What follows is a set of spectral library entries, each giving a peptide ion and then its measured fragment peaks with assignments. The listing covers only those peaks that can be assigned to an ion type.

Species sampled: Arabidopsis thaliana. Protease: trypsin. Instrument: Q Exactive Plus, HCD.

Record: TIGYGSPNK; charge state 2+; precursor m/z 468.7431
BEGIN PEAKS
1) 129.102:20 <y1-H2O>
2) 130.086:6 <y1-NH3>
3) 136.076:22 <immonium Y>
4) 147.113:7 <y1>
5) 187.144:100 <a2>
6) 197.128:3 <b2-H2O>
7) 215.139:8 <b2>
8) 243.145:5 <y2-H2O>
9) 244.128:3 <y2-NH3>
10) 261.155:7 <y2>
11) 340.197:4 <y3-H2O>
12) 341.181:7 <y3-NH3>
13) 358.208:32 <y3>
14) 445.241:4 <y4>
15) 502.261:5 <y5>
16) 665.326:3 <y6>
17) 704.336:3 <y7-H2O>
18) 722.345:19 <y7>
END PEAKS
Est. probability: 0.99

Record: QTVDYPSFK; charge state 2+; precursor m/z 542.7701
BEGIN PEAKS
1) 101.071:20 <a1>
2) 120.081:57 <immonium F>
3) 129.102:47 <y1-H2O>
4) 130.086:23 <y1-NH3>
5) 136.076:100 <immonium Y>
6) 147.113:31 <y1>
7) 157.097:9 <int. PS-CO>
8) 167.082:10 <int. PS-H2O>
9) 185.092:18 <int. PS>
10) 212.103:15 <b2-H2O>
11) 213.086:6 <b2-NH3>
12) 215.102:7 <int. VD>
13) 277.155:7 <y2-NH3>
14) 294.181:22 <y2>
15) 381.216:9 <y3>
16) 426.198:17 <b4-H2O>
17) 478.265:39 <y4>
18) 589.260:9 <b5-H2O>
19) 641.330:14 <y5>
20) 756.356:12 <y6>
END PEAKS
Est. probability: 0.99